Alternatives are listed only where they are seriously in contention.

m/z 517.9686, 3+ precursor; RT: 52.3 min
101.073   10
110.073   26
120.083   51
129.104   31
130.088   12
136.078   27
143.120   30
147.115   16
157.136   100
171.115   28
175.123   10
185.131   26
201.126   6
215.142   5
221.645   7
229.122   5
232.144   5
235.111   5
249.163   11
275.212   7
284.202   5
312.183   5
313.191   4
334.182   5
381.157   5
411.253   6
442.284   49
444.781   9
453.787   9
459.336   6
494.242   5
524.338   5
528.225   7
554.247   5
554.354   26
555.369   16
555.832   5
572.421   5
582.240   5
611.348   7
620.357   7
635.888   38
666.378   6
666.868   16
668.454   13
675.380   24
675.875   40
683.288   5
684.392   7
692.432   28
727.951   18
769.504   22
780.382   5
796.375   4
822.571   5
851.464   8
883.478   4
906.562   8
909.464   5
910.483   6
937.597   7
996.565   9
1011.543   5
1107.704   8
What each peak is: y1 +R 175.123 | y2 +G 232.144 | y4 +PI 442.284 | y4 2+ 221.645 | y5 +L 555.369 | y6 +L 668.454 | y7 +T 769.504 | y8 +H 906.562 | y8 2+ 453.787 | y10 2+ +GF 555.832 | y11 2+ +E 620.357 | y12 2+ +Q 684.392 | b2 +AI 185.131 | b3 +Q 313.191 | y8-H2O 2+ 444.781 | y11-H2O 2+ 611.348 | y12-H2O 2+ 675.380 | y12-NH3 2+ 675.875 | a2 157.136 | internal TL 215.142 | imm. Q 101.073 | imm. H 110.073 | imm. F 120.083
Leading candidate: AIQEGFHTLLPIGR
Probability: 0.99
Calculated monoisotopic mass: 1550.8569 Da
Explained intensity: 51%
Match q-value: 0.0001
Source protein: DNA mismatch repair protein MutL (mutL, A0A2X0S420)
Species: Brochothrix thermosphacta
Order not fixed by the main ion series: A1-I2, G5-F6, P11-I12
Likely interfering peptide: VALYGIDHLIALKK/3 at m/z 518.66, with y1 147.115 | b2 171.115 | y2 275.212 | b3 284.202 | y4 459.336 | y5 572.421 | y7 822.571 | y8 937.597 | y10 1107.704

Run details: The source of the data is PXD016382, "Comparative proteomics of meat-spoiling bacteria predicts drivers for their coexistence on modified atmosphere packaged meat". Conditions of this sample: material: bacterial cells; medium: meat simulation medium; time: exponential growth phase. Peptides were generated by digestion with trypsin. Instrument: Q Exactive HF-X, HCD.